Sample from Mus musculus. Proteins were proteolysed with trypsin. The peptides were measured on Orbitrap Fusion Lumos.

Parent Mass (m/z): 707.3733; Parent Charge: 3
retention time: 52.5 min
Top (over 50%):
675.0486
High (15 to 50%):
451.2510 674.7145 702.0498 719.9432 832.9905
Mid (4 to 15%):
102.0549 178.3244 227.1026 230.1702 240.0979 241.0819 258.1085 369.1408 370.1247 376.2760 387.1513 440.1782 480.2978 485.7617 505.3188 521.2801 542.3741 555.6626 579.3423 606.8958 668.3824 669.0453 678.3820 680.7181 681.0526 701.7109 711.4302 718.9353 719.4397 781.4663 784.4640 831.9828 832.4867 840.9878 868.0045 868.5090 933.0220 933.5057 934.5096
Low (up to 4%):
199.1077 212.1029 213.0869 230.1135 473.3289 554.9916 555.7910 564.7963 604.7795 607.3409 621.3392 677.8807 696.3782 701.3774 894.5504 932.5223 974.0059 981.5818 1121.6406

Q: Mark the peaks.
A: 674.71 precursor-98^3; 451.25 b6^2; 230.17 whole tag; 668.38 y3; 376.28 y1; 485.76 b7-98^2; 781.47 y4; 505.32 y2; 678.38 b11-98^2 M+1; 102.05 imm(E); 521.28 b8-98^2; 677.88 b11-98^2; 621.34 b10-98^2; 473.33 a3; 604.78 b9-18^2; 1121.64 y8-98; 894.55 y5; 981.58 y6; 564.80 b9-98^2

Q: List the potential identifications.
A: [+229.1629]-SLAREDS[+79.9663]ASLLYEK[+229.1629]
Posterior probability: 0.98

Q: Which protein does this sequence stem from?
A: Microtubule-associated serine/threonine-protein kinase 4 (Mast4, Q811L6), residues 2047 to 2060.

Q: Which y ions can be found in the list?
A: y1, y2, y3, y4, y5 and y6.

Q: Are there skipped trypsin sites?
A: Yes: after R4 (1 in all).